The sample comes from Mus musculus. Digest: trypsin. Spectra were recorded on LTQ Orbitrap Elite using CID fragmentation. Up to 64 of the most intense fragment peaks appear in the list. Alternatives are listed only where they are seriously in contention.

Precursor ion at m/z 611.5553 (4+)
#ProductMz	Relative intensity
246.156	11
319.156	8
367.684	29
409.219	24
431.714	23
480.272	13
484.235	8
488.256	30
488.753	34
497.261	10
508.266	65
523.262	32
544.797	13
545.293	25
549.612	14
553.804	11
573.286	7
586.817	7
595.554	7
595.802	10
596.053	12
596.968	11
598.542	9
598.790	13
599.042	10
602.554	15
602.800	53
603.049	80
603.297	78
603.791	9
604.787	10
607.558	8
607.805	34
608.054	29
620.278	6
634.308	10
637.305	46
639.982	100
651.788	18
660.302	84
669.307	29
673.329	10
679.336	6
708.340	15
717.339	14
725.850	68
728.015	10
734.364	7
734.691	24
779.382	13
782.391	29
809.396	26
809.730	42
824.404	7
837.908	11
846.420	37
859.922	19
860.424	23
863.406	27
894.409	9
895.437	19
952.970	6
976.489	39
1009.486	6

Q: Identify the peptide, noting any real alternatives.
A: QLFHPEQLIT(fo)GKEDAANNYAR [fairly high]

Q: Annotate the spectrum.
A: y2 at 246.156, y5(2+) at 319.156, b6-H2O(2+) at 367.684, y3 at 409.219, b7-H2O(2+) at 431.714, y13(3+) at 484.235, b8-H2O(2+) at 488.256, b8-NH3(2+) at 488.753, b8(2+) at 497.261, b4-H2O at 508.266, y4 at 523.262, b9-H2O(2+) at 544.797, b9-NH3(2+) at 545.293, b9(2+) at 553.804, y11(2+) at 604.787, y5-NH3 at 620.278, y5 at 637.305, y17(3+) at 639.982, y12-H2O(2+) at 660.302, y12(2+) at 669.307, y6 at 708.340, y13-NH3(2+) at 717.339, y13(2+) at 725.850, b6-H2O at 734.364, y19(3+) at 734.691, y7 at 779.382, y14(2+) at 782.391, b14-NH3(2+) at 824.404, y15-NH3(2+) at 837.908, y15(2+) at 846.420, b15-NH3(2+) at 859.922, b15-NH3(2+) 13C at 860.424, b7-NH3 at 863.406, y8 at 894.409, b16-NH3(2+) at 895.437, b8-NH3 at 976.489, b18-NH3(2+) at 1009.486

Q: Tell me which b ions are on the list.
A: b8 and b9.

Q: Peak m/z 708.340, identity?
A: Peak m/z 708.340 -> y6: the last 6 residues (ANNYAR), charge 1+.